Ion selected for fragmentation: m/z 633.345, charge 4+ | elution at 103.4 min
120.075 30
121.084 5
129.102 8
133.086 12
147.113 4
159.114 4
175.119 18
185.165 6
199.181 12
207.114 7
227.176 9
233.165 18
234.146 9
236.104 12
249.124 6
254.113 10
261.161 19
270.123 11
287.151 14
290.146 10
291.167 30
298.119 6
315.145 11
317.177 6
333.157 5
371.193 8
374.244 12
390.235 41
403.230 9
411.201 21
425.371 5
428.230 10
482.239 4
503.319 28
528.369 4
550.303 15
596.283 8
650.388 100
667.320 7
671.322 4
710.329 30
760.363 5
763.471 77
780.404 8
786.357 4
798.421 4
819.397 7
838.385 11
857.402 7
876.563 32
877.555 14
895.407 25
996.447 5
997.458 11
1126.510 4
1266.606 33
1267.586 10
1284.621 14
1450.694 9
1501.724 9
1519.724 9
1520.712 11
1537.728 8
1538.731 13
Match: QWLADALKENDPSSVLLFLVGSK
Estimated confidence: 0.99
Lower-ranked matches: none
PTMs: none | Intensity explained: 65% | Organism: Homo sapiens | Residues whose order the peaks leave open: Q1-W2, A4-L7, K8-D11, P12-V15
Peaks accounted for:
120.075 30 ?
121.084 5 ?
129.102 8 y1-H2O
133.086 12 ?
147.113 4 y1
159.114 4 ?
175.119 18 ?
185.165 6 ?
199.181 12 internal LL-CO
207.114 7 ?
227.176 9 internal LL
233.165 18 internal LF-CO
234.146 9 y2
236.104 12 ?
249.124 6 ?
254.113 10 ?
261.161 19 internal LF
270.123 11 ?
287.151 14 a2
290.146 10 ?
291.167 30 y3
298.119 6 b2-NH3
315.145 11 b2
317.177 6 ?
333.157 5 ?
371.193 8 internal LADA
374.244 12 internal LLF
390.235 41 y4
403.230 9 ?
411.201 21 b3-NH3
425.371 5 ?
428.230 10 b3
482.239 4 b4-NH3
503.319 28 y5
528.369 4 ?
550.303 15 ?
596.283 8 b5-H2O
650.388 100 y6
667.320 7 b6-H2O
671.322 4 ?
710.329 30 ?
760.363 5 ?
763.471 77 y7
780.404 8 b7-H2O
786.357 4 ?
798.421 4 b7
819.397 7 b15-NH3^2
838.385 11 ?
857.402 7 ?
876.563 32 y8
877.555 14 ?
895.407 25 ?
996.447 5 ?
997.458 11 ?
1126.510 4 ?
1266.606 33 b11-H2O
1267.586 10 b11-NH3
1284.621 14 b11
1450.694 9 b13-H2O
1501.724 9 ?
1519.724 9 ?
1520.712 11 ?
1537.728 8 b14-H2O
1538.731 13 b14-H2O 13C
Another precursor seems to contribute: FSESTTVFTGQC[+57.0215]FIDR, charge 3, m/z 632.29; its peaks: y1 = 175.12, y2 = 290.15, y3 = 403.23, y5 = 710.33, y6 = 838.39, y7 = 895.41

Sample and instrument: Species listed for the study: Homo sapiens and Mus musculus. The digestion used trypsin. Note that the instrument was Q Exactive.